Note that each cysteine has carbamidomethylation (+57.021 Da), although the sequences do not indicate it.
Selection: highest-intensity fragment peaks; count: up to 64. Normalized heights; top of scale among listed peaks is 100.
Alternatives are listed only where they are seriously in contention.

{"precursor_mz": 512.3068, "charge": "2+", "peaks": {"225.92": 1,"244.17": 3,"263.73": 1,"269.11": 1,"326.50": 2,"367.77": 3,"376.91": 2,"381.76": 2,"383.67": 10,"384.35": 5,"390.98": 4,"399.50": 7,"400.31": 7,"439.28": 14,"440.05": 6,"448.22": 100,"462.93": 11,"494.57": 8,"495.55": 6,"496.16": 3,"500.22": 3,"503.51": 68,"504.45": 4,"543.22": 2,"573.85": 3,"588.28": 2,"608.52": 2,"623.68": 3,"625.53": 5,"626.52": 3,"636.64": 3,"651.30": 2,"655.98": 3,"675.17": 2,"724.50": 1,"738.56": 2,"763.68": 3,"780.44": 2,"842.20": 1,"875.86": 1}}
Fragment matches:
  448.22 y7++
  503.51 p-H2O++
  400.31 y3
  625.53 y5
  244.17 y2
  496.16 b4
  626.52 y5 isotope
  780.44 b6
Assignment: ELRPQRPK (98%)
Theoretical neutral mass: 1022.5985 Da
Matched intensity: 62%
Bond coverage: 5 of 7
Measured neutral mass: 1022.599 Da
Order taken from the database: L2-R3, P7-K8

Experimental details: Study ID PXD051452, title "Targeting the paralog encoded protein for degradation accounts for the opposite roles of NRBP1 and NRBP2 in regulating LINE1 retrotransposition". Sample origin: Homo sapiens. Sample details: strain: MCF-7; material: cells; extract: immunoprecipitate, in-gel trypsin digest. Digest: trypsin. The fragment scans are low resolution (about ±0.5 m/z).